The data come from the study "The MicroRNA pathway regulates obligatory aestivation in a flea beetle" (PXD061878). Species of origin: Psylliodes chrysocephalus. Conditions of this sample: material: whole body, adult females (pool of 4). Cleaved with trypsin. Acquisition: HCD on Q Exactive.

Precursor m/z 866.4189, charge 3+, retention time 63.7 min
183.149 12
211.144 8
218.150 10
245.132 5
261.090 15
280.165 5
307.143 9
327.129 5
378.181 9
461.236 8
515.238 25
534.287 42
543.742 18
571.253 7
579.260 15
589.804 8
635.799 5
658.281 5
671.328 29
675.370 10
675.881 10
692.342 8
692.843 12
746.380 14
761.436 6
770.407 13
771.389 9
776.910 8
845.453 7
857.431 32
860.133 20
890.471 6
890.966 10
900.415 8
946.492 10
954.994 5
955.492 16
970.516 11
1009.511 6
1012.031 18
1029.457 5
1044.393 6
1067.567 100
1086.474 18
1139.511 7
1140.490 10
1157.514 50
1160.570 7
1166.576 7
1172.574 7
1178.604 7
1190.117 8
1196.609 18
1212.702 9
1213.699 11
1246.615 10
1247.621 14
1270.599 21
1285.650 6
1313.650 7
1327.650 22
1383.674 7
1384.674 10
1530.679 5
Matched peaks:
307.143: y2 +C(cam)K
378.181: y3 +A
515.238: y4 +H
671.328: y6 +GV
857.431: y8 +SV
970.516: y9 +L
1067.567: y10 +P
534.287: y10++
1196.609: y11 +E
1327.650: y12 +M
211.144: b2 +LP
571.253: b5 +DNM
658.281: b6 +S
900.415: b8 +LE
1029.457: b9 +E
1086.474: b10 +G
1157.514: b11 +A
1270.599: b12 +I
1530.679: b14 +ME
1178.604: y11-H2O
589.804: y11-H2O++
1139.511: b11-H2O
1140.490: b11-NH3
183.149: a2
245.132: internal IM
261.090: internal ME
327.129: internal PDN
Call: LPDNMSLEEGAIMEPLSVGVHAC(cam)K (likely); PLDNMSLEEGAIMEPLSVGVHAC(cam)K (unlikely)
The peaks leave doubt about the order of one residue pair.
Looks chimeric with: AIRPDQVNDYIFGYTVAQDVSAR (3+), giving y7 746.380, y8 845.453, y9 946.492, b9 1009.511, y11 1166.576, b10 1172.574, b11 1285.650, y12 1313.650